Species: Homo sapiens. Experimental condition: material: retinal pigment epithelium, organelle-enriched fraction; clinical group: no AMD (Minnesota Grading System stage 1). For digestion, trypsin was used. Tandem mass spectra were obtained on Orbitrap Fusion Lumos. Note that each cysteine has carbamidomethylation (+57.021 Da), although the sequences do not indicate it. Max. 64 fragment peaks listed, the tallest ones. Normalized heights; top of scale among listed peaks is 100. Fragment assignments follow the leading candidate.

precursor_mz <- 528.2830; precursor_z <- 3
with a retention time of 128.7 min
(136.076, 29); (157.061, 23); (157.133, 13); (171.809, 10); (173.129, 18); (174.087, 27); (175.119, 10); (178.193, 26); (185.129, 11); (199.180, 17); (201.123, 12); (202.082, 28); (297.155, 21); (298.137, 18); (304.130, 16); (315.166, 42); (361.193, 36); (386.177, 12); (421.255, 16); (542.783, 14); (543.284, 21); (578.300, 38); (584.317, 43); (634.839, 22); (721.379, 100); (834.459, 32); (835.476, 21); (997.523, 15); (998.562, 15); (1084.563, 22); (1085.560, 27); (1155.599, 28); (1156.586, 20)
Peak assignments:
y1 +R 175.119
y3 +VF 421.255
y4 +Y 584.317
y5 +H 721.379
y5^2 361.193
y6 +I 834.459
y7 +Y 997.523
y8 +S 1084.563
y8^2 542.783
y9 +A 1155.599
y9^2 578.300
y10^2 +L 634.839
b2 +NS 202.082
b3 +L 315.166
b3-18 297.155
b3-17 298.137
a2 174.087
int LA-28 157.133
int SL-28 173.129
int LA 185.129
int SL 201.123
imm Y 136.076
y8 13C 1085.560
Likeliest peptide: NSLLASYIHYVFR (prob. 99%)
Precursor error: -2.0 ppm
Share of listed intensity explained: 78%
Bonds covered: 10 of 12
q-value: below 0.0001
Source protein: Dedicator of cytokinesis protein 7 (DOCK7, Q96N67)
Residues: 842-854
Protein's organism: Homo sapiens
Stretches of unproven order: N1-S2, V11-F12